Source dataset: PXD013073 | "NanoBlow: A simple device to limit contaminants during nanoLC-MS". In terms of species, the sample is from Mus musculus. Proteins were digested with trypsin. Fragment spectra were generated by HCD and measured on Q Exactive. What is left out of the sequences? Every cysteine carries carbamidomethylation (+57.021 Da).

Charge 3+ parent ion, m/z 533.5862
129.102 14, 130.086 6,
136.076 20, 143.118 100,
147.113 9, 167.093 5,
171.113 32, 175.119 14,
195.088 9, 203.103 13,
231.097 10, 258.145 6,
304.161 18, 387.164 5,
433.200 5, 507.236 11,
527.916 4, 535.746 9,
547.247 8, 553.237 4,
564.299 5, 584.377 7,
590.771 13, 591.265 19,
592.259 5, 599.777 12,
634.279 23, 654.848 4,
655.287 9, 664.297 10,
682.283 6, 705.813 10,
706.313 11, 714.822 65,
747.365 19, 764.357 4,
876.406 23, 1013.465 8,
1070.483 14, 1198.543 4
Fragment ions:
ion	m/z
y(1)	175.119
y(2)	304.161
y(3)	433.200
y(4)	547.247
y(5)	634.279
y(6)	747.365
y(7)	876.406
y(8)	1013.465
y(8)^2+	507.236
y(9)	1070.483
y(9)^2+	535.746
y(10)	1198.543
y(10)^2+	599.777
y(11)^2+	664.297
y(12)^2+	714.822
y(13)^2+	764.357
b(2)	171.113
y(10)-H2O^2+	590.771
y(10)-NH3^2+	591.265
y(11)-H2O^2+	655.287
y(12)-H2O^2+	705.813
b(7)-NH3	706.313
a(2)	143.118
internal GH-CO	167.093
internal GH	195.088
internal TE-CO	203.103
internal TE	231.097
Suggested sequence: AVTEQGHELSNEER (very strong, 99%)
PTMs: none
Calculated monoisotopic mass: 1597.7332 Da
Precursor mass error: +2.2 ppm
Explained intensity: 83%
Protein match: 14-3-3 protein beta/alpha (Ywhab, Q9CQV8)
Residues: 30-43
Organism: Mus musculus
Precursor neutral mass: 1597.737 Da